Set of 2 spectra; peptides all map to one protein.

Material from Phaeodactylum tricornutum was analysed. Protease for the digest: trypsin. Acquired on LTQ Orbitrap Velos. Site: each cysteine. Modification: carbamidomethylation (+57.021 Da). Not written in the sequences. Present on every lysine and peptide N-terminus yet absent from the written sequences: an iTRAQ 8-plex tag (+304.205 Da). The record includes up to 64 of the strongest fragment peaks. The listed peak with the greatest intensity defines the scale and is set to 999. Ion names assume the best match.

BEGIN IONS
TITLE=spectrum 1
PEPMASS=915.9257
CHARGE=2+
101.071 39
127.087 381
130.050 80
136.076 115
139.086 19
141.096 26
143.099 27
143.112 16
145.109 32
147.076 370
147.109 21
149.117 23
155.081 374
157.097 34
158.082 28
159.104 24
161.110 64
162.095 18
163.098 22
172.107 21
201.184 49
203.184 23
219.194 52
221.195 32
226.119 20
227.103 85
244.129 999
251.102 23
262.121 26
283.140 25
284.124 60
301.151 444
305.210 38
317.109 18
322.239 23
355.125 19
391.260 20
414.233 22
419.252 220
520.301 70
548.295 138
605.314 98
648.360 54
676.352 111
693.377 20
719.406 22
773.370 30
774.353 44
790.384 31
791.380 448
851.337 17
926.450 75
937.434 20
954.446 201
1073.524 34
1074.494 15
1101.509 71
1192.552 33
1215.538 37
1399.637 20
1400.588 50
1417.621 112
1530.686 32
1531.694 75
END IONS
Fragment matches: y1 +Q 147.076 | y2 +P 244.129 | y3 +G 301.151 | y4 +I 414.233 | b1 +N 419.252 | b2 +E 548.295 | b3 +G 605.314 | b4 +A 676.352 | b5 +D 791.380 | b6 +Y 954.446 | b7 +F 1101.509 | b8 +N 1215.538 | b10 +SD 1417.621 | b11 +I 1530.686 | y1-NH3 130.050 | y2-H2O 226.119 | y2-NH3 227.103 | y3-H2O 283.140 | y3-NH3 284.124 | b5-H2O 773.370 | b5-NH3 774.353 | b6-NH3 937.434 | b10-NH3 1400.588 | a1 391.260 | a2 520.301 | a4 648.360 | a6 926.450 | int GP-CO 127.087 | int GP 155.081 | int NSD 317.109 | imm Q 101.071 | imm Y 136.076 | whole tag 305.210
Assignment: NEGADYFNSDIGPQ
Certainty: 0.99

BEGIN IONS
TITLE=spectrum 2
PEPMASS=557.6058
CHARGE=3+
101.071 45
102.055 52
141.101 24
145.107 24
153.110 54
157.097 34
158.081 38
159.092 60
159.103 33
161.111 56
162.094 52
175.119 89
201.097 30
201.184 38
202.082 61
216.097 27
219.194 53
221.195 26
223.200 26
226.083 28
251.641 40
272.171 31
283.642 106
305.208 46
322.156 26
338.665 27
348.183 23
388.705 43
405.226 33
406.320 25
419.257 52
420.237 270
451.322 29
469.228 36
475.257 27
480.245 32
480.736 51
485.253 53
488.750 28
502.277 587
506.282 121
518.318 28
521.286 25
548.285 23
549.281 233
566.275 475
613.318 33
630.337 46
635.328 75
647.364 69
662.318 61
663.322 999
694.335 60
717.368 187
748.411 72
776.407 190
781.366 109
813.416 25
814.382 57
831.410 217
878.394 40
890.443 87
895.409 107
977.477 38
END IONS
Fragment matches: y1 +R 175.119 | y2 +M[Oxidation] 322.156 | y3 +F 469.228 | y4 +P 566.275 | y4^2 283.642 | y5 +Q 694.335 | y6 +S 781.366 | y7 +N 895.409 | b1 +D 420.237 | b2 +E 549.281 | b3 +N 663.322 | b4 +I 776.407 | b5 +N 890.443 | b6 +S 977.477 | y3-CH4SO 405.226 | y4-CH4SO 502.277 | y4-CH4SO^2 251.641 | y5-CH4SO 630.337 | y6-CH4SO 717.368 | y7-CH4SO 831.410 | y7-NH3 878.394 | a2 521.286 | a3 635.328 | a4 748.411 | int NS 202.082 | int SQ 216.097 | imm Q 101.071 | imm E 102.055
Assignment: DENINSQPFM[Oxidation]R
Certainty: 0.99

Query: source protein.
Ribulose bisphosphate carboxylase large chain (rbcL, Q9TK52).

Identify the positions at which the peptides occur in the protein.
DENINSQPFMR (207-217), NEGADYFNSDIGPQ (435-448).

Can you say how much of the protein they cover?
5%, that is 25 of 490 residues.